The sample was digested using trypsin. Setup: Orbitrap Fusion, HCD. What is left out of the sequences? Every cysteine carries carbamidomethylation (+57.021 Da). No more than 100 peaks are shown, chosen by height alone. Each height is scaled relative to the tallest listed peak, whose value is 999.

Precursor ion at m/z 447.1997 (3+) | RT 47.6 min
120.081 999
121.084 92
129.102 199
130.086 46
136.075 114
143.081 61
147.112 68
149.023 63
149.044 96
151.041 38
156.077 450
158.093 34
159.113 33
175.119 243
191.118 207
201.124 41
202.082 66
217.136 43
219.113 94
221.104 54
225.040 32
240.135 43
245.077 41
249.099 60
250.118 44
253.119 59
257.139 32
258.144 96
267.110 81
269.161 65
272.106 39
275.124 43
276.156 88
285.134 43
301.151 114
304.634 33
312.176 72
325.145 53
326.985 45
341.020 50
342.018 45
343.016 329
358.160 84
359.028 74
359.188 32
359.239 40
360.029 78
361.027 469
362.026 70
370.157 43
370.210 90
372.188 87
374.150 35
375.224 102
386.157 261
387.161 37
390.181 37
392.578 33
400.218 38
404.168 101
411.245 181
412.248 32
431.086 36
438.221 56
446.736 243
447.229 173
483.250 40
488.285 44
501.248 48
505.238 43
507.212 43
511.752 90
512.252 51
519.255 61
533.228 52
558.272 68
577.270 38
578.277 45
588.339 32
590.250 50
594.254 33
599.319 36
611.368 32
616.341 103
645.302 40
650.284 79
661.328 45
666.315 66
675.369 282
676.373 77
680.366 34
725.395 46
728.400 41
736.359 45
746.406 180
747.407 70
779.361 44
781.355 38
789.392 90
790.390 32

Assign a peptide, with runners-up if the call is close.
EHHFGSSGMTLH, 99%

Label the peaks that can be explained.
y1+ = 156.077, y2+ = 269.161, y3+ = 370.210, y4+ = 501.248, y5+ = 558.272, y6+ = 645.302, b2+ = 267.110, b3+ = 404.168, b5++ = 304.634, b2-H2O+ = 249.099, b3-H2O+ = 386.157, b4-H2O+ = 533.228, b5-H2O+ = 590.250, imm(F) = 120.081, imm(F) 13C = 121.084, b3-H2O+ 13C = 387.161

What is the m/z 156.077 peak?
mz=156.077; ion=y1+; description=the last residue (H), charge 1+

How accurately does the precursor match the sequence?
Calculated m/z 447.1998 implies an error of -0.2 ppm.

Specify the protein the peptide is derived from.
Thyroid hormone receptor-associated protein 3 (THRAP3, Q9Y2W1), residues 640 to 651.